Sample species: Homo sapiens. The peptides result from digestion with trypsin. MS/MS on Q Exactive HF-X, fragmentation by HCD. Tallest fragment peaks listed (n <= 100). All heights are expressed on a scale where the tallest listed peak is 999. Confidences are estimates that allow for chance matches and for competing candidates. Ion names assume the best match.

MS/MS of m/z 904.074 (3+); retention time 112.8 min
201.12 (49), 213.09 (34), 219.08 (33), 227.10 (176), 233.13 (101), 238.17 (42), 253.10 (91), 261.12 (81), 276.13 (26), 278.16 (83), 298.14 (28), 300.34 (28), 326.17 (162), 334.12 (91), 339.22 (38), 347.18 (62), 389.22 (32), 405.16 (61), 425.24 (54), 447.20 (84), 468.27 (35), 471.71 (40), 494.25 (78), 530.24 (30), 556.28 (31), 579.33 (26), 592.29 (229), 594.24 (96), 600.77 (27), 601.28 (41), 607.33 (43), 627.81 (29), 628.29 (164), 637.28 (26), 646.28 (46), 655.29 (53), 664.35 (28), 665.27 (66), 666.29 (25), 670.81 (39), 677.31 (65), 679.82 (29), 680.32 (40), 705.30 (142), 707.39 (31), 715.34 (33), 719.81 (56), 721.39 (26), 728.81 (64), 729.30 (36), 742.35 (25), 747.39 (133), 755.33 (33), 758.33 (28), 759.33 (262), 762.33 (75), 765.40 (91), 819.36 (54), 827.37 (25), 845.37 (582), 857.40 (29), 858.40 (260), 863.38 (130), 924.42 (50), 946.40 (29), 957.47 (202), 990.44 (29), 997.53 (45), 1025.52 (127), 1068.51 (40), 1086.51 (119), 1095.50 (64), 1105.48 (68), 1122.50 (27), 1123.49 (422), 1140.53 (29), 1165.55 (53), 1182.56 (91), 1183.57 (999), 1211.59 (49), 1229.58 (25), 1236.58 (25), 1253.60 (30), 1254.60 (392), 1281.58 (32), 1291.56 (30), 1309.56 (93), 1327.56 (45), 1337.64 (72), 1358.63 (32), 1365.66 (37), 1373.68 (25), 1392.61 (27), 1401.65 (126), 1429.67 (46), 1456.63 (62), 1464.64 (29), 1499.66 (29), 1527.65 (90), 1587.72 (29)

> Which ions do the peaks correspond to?
219.08,internal-M(ox)A
227.10,internal-PE
233.13,internal-PY-CO
238.17,y2
261.12,internal-PY
278.16,b2
298.14,internal-APE
326.17,internal-PEV
334.12,internal-WM(ox)
339.22,y3
347.18,b3-H3PO4
405.16,internal-WM(ox)A
425.24,internal-PEVV
447.20,internal-PYW
468.27,y4
471.71,b8-H2O++
494.25,b4-H3PO4
556.28,internal-PEVVM
592.29,y10++
594.24,internal-PYWM(ox)
607.33,b5-H3PO4
627.81,y11++
628.29,y5
646.28,b10-H2O++
655.29,b10++
664.35,b6-H3PO4
665.27,internal-PYWM(ox)A
677.31,a5
679.82,b11-H3PO4++
680.32,b11-H3PO4++ M+1
705.30,b5
715.34,b12-H3PO4++
719.81,b11-H2O++
728.81,b11++
755.33,b12-H2O++
759.33,y6
762.33,b6
765.40,b7-H3PO4
845.37,b7-H2O
858.40,y7
863.38,b7
924.42,y15++
957.47,y8
1025.52,b9-H3PO4
1068.51,y9-H2O
1086.51,y9
1095.50,a9
1105.48,b9-H2O
1123.49,b9
1165.55,y10-H2O
1183.57,y10
1211.59,b10-H3PO4
1254.60,y11
1281.58,a10
1291.56,b10-H2O
1309.56,b10
1337.64,y12-CH4SO
1358.63,b11-H3PO4
1392.61,b11-CH4SO
1401.65,y12
1429.67,b12-H3PO4
1456.63,b11
1499.66,a12
1527.65,b12
1587.72,y13

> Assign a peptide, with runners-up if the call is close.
{"R(+6)DS(ph)FIGTPYWM(ox)APEVVMC(cam)ETSK(+4)": "99%"}

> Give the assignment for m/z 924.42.
The identity of the m/z 924.42 peak is y15++: the last 15 residues (PYWMAPEVVMCETSK), charge 2+.

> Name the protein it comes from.
STE20-like serine/threonine-protein kinase (SLK, Q9H2G2), residues 187 to 208.

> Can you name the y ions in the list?
y2, y3, y4, y5, y6, y7, y8, y9, y10, y11, y12, y13 and y15.

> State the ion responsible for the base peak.
The ion at m/z 1183.57 is y10, corresponding to the last 10 residues (PEVVMCETSK), charge 1+.